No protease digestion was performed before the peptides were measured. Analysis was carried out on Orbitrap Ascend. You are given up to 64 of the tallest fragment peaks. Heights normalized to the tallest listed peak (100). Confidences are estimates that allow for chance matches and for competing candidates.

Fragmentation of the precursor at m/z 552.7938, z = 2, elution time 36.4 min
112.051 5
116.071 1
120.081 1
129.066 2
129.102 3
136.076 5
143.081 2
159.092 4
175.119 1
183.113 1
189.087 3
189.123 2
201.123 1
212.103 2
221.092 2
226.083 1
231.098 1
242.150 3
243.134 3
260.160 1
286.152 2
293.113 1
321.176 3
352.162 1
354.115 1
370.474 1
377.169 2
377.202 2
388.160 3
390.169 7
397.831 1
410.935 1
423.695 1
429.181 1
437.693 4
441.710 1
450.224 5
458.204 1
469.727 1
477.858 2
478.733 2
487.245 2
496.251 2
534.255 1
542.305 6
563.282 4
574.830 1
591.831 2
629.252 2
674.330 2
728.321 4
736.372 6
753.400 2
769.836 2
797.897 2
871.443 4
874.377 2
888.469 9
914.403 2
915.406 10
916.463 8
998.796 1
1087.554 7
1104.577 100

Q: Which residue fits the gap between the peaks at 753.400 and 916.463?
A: Observed 163.063, residue mass 163.063, matched to tyrosine (Y).

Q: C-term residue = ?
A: The residue is leucine or isoleucine (L/I).

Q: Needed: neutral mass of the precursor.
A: In daltons, 1103.573, from (m/z − 1.00728) × 2.

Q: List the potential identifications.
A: REKQPNYGL [95%]

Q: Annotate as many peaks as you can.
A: 136.08 is immonium Y; 189.12 is y2; 286.15 is b2; 377.20 is b6²⁺; 450.22 is b7-NH3²⁺; 478.73 is b8-NH3²⁺; 487.25 is b8²⁺; 542.31 is b4; 563.28 is y5; 736.37 is b6-NH3; 753.40 is b6; 888.47 is a7; 916.46 is b7; 1104.58 is p

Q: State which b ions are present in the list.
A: b2, b4, b6, b7 and b8.